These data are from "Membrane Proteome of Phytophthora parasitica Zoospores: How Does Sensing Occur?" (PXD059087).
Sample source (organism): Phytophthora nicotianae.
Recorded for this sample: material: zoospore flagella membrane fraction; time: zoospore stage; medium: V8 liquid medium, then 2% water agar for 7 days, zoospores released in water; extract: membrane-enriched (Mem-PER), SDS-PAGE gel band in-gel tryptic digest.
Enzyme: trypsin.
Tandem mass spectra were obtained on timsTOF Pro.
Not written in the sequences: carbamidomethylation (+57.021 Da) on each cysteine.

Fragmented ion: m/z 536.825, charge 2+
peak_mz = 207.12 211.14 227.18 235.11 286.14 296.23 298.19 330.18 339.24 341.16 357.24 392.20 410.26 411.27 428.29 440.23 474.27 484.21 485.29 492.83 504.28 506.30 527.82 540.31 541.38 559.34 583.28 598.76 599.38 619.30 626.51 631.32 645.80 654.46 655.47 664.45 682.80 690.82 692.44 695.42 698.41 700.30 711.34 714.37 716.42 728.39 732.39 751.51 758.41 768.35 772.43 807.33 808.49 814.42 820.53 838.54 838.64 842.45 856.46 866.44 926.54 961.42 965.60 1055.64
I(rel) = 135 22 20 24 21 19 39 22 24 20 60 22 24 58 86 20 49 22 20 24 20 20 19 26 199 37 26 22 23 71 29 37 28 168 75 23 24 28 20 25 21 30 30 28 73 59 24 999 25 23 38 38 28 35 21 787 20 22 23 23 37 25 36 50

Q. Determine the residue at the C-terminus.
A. Lysine (K).

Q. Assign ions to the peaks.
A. internal PL 211.14 | internal LI 227.18 | b2 235.11 | y3-H2O 339.24 | y4-NH3 411.27 | y4 428.29 | precursor-H2O++ 527.82 | y5 541.38 | y6 654.46 | y7 751.51 | y8-H2O 820.53 | y8 838.54 | b9 926.54

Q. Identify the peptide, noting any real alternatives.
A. SFSPLIAPIK [firm, 99%]